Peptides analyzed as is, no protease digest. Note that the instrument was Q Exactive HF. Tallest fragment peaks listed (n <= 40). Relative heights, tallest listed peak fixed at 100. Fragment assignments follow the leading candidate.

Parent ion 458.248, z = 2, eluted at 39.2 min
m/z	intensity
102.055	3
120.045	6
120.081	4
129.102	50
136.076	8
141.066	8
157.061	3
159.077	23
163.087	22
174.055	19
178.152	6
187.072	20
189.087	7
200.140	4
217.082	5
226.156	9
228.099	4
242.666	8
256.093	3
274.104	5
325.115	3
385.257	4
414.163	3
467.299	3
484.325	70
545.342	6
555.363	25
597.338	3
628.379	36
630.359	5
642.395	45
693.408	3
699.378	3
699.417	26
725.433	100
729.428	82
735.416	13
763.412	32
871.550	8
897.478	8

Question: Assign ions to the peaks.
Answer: 484.33 (y4+), 242.67 (y4++), 555.36 (y5+), 642.40 (y6+), 729.43 (y7+), 187.07 (b2+), 274.10 (b3+), 467.30 (y4-NH3+), 256.09 (b3-H2O+), 414.16 (b5-H2O+), 159.08 (a2+), 189.09 (int ES-CO), 217.08 (int ES), 102.06 (immonium E)

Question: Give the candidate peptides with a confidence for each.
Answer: GESSAPLRV (confidence 0.99)

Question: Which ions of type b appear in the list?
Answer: b2 and b3.